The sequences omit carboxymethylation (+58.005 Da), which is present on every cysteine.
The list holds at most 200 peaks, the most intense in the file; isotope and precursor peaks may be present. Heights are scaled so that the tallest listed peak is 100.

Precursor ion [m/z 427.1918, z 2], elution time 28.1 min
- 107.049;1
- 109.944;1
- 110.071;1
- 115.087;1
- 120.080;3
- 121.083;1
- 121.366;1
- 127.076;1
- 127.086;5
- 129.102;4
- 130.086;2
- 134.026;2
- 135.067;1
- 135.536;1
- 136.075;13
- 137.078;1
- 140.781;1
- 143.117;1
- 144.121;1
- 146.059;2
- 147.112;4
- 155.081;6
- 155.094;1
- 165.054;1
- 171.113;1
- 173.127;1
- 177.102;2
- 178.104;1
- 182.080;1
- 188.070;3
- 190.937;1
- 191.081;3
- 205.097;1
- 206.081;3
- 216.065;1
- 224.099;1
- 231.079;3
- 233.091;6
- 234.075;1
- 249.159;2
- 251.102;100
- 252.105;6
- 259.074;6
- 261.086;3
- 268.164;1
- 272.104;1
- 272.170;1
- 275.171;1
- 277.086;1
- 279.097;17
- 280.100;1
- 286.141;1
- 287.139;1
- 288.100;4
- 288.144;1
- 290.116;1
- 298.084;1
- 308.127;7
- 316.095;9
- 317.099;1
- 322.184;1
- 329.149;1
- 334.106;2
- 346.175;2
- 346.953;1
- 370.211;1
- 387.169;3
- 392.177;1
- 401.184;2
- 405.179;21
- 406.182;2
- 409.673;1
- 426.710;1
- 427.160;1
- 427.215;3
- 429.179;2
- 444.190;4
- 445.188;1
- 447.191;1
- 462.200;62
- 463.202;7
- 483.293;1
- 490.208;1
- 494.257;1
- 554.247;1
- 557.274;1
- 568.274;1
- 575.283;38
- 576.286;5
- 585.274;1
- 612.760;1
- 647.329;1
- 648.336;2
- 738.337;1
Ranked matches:
1) DYIGPCK | 0.99
Calculated monoisotopic mass: 852.3688 Da; Precursor error: +0.3 ppm; Share of listed intensity explained: 83%; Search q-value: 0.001; Protein match: SPARC (SPARC, P09486); Protein positions: 144-150; Organism: Homo sapiens; Precursor neutral mass: 852.369 Da; Termini: one end was not made by the enzyme; Order not shown by the fragments: D1-Y2
Fragment annotation: 251.10 = a2 | 462.20 = y4 | 575.28 = y5 | 405.18 = y3 | 279.10 = b2 | 136.08 = imm(Y) | 316.10 = internal GPC | 463.20 = y4 iso1 | 308.13 = y2 | 155.08 = internal GP | 259.07 = internal PC | 252.11 = a2 iso1 | 127.09 = internal GP-CO | 576.29 = y5 iso1 | 147.11 = y1 | 444.19 = y4-H2O | 129.10 = y1-H2O | 387.17 = y3-H2O | 231.08 = internal PC-CO | 261.09 = b2-H2O | 429.18 = internal IGPC | 406.18 = y3 iso1 | 130.09 = y1-NH3 | 290.12 = y2-H2O | 280.10 = b2 iso1 | 268.16 = internal IGP | 143.12 = internal IG-CO | 288.14 = y5++ | 392.18 = b3 | 171.11 = internal IG | 137.08 = imm(Y) iso1 | 317.10 = internal GPC iso1 | 445.19 = y4-H2O iso1

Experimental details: Biological source: Homo sapiens. The sample: strain: adipose-derived mesenchymal stromal cells; material: conditioned medium; treatment: none (resting); extract: proteins retained on 3 kDa filter. Protease for the digest: trypsin. These spectra were measured on Orbitrap Fusion.